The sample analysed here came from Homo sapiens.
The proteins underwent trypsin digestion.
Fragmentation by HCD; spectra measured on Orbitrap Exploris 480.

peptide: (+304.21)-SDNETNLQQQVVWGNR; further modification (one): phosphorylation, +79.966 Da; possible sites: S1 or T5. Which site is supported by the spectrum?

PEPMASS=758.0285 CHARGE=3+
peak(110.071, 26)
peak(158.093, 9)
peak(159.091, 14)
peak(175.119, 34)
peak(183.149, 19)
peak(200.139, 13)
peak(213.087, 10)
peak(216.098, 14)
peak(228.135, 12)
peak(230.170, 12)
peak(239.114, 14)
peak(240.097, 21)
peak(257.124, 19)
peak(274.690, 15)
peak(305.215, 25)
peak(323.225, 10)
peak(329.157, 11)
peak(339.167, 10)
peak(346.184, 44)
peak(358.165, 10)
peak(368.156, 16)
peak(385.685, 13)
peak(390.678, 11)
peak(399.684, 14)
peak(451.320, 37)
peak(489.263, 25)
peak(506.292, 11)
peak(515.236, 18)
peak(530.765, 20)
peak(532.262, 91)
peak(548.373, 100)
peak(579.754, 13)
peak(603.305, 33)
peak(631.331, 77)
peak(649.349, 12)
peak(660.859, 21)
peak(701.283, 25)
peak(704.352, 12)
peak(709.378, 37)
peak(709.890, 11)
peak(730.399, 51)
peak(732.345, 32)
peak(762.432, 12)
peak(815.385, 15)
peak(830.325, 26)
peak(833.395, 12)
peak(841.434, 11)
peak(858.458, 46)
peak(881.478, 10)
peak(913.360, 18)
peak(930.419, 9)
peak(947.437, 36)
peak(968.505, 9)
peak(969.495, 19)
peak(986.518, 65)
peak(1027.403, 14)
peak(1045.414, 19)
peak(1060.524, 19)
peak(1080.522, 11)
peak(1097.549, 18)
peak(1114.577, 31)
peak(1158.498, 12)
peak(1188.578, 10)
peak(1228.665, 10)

The assignment to S1 agrees with b3 at 701.283 and b4 at 830.325, while the assignment to T5 does not. The residue carrying it is S1: (+304.21)-S(+79.97)DNETNLQQQVVWGNR.

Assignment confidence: 0.99
Ion assignments:
  158.093 y1-NH3
  159.091 imm W
  175.119 y1
  200.139 internal-NL-CO
  216.098 internal-TN
  228.135 internal-NL
  257.124 internal-QQ
  305.215 tag ion
  329.157 y3-NH3
  346.184 y3
  489.263 b2-H3PO4
  515.236 y4-NH3
  532.262 y4
  603.305 b3-H3PO4
  631.331 y5
  701.283 b3
  730.399 y6
  732.345 b4-H3PO4
  830.325 b4
  833.395 b5-H3PO4
  841.434 y7-NH3
  858.458 y7
  913.360 b5-H2O
  947.437 b6-H3PO4
  969.495 y8-NH3
  986.518 y8
  1027.403 b6-H2O
  1045.414 b6
  1060.524 b7-H3PO4
  1097.549 y9-NH3
  1114.577 y9
  1158.498 b7
  1188.578 b8-H3PO4